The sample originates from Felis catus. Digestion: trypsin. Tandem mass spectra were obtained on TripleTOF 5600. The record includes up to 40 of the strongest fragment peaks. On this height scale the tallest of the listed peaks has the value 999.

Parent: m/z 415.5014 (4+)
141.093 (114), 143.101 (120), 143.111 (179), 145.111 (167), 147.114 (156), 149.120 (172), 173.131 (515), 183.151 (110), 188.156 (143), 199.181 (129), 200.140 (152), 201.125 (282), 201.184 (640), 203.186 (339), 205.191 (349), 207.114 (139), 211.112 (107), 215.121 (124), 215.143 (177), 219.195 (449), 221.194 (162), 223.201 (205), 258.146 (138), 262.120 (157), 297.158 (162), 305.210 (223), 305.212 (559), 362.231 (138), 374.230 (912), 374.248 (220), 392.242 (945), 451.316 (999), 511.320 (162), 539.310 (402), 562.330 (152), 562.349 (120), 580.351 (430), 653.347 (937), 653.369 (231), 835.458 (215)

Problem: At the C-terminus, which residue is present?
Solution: Lysine [K].

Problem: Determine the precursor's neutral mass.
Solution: The neutral mass is 1657.976 Da, from (m/z − 1.00728) × 4.

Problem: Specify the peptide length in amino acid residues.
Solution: 9 amino acid residues.

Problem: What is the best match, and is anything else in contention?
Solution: [iTRAQ8plex]-SFNLSLLEK[iTRAQ8plex]
Certainty: very strong, 99%

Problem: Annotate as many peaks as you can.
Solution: 305.210 cleaved tag | 392.242 b1 | 451.316 y1 | 511.320 a2 | 539.310 b2 | 562.349 y2-H2O | 580.351 y2 | 653.347 b3 | 835.458 b5-H2O

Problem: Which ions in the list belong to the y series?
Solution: y1 and y2.